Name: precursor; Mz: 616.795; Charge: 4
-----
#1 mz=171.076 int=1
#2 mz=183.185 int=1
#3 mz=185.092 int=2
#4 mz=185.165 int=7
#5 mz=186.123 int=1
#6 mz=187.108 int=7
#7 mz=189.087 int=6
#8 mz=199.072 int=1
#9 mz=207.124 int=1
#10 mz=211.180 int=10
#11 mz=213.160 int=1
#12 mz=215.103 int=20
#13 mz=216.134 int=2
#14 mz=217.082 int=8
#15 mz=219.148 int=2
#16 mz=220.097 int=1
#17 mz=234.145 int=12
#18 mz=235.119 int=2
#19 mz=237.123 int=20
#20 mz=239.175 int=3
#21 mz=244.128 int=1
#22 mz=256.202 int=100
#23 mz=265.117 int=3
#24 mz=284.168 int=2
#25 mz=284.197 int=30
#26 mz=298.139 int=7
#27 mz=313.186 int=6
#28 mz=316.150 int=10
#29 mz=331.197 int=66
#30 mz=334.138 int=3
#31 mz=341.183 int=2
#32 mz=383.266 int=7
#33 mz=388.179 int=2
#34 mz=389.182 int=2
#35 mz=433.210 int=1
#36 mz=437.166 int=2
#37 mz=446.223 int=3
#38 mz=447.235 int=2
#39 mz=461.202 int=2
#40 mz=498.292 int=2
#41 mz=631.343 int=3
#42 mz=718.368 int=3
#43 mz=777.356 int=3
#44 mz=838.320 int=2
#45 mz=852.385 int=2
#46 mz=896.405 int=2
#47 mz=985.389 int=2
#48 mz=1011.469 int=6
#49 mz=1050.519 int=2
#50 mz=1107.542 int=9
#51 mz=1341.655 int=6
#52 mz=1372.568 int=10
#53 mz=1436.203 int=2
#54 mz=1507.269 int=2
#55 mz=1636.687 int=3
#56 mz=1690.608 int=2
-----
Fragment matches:
y2 234.145
y3 331.197
y4 446.223
y6 631.343
y7 718.368
y11 1050.519
y12 1107.542
y14 1341.655
b2 284.197
b3 383.266
b4 498.292
y2-H2O 216.134
y3-H2O 313.186
y4-NH3^2 215.103
a2 256.202
internal PS 185.092
internal IV-CO 185.165
internal GK 186.123
internal DT-CO 189.087
internal DT-H2O 199.072
internal PH-CO 207.124
internal IV 213.160
internal DT 217.082
internal PH 235.119
internal TY-CO 237.123
internal KD 244.128
internal TY 265.117
internal VDT-H2O 298.139
internal VDT 316.150
internal KDP 341.183
internal DTYG 437.166
Ranking:
1. [Carbamidomethyl]-IIVDTYGGSC[Carbamidomethyl]PHGGGAFSGKDPSK	40%
2. other	60%

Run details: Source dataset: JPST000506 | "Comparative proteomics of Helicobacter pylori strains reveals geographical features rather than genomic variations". Recorded for this sample: organism: Helicobacter pylori. Peptides were generated by digestion with trypsin.